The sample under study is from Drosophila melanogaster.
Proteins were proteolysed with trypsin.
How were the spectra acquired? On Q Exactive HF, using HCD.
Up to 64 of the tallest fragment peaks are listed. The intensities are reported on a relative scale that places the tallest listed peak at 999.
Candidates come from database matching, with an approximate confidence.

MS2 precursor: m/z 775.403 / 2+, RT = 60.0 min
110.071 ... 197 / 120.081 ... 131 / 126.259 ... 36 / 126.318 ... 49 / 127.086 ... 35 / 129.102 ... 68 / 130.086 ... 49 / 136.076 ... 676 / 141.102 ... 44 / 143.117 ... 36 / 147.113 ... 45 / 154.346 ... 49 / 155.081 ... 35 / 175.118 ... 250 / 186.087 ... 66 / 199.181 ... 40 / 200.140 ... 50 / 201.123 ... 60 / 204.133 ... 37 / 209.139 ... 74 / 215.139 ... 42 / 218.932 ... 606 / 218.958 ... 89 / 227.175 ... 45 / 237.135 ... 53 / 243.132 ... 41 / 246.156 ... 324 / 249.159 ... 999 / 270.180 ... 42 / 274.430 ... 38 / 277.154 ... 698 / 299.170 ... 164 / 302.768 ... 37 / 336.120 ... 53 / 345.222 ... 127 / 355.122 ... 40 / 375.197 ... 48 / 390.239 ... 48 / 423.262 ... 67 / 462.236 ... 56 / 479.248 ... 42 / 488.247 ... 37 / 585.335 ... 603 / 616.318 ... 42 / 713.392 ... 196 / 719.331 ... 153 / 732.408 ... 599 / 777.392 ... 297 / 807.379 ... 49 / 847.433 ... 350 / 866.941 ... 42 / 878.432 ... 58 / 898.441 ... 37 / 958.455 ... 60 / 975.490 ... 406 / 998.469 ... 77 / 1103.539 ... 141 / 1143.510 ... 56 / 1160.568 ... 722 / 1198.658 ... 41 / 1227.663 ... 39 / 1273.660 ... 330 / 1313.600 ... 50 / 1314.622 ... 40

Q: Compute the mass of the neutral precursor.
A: That works out to 1548.791 Da: (m/z − 1.00728) × 2.

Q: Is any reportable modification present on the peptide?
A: No, none.

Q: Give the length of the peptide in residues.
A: The peptide is 13 residues long.

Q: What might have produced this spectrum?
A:
* IYLGQQDFPLEAR [confident, 99%]

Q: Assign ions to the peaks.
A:
ion	m/z
immonium F	120.08
immonium Y	136.08
y1	175.12
int. GQ	186.09
int. LE-CO	215.14
int. LE	243.13
y2	246.16
a2	249.16
b2	277.15
int. LGQ	299.17
y3	375.20
b3	390.24
int. YLGQ	462.24
y8-H2O^2+	479.25
y8^2+	488.25
y5	585.34
y6	732.41
y7	847.43
y8-NH3	958.46
y8	975.49
y9	1103.54
y10	1160.57
y11	1273.66

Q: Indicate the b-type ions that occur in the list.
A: b2 and b3.

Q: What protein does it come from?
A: Neprilysin-like 21 (Nepl21, Q9Y136), residues 203 to 215.

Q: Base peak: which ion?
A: It is a2 at m/z 249.159: the first 2 residues (IY), charge 1+, minus CO.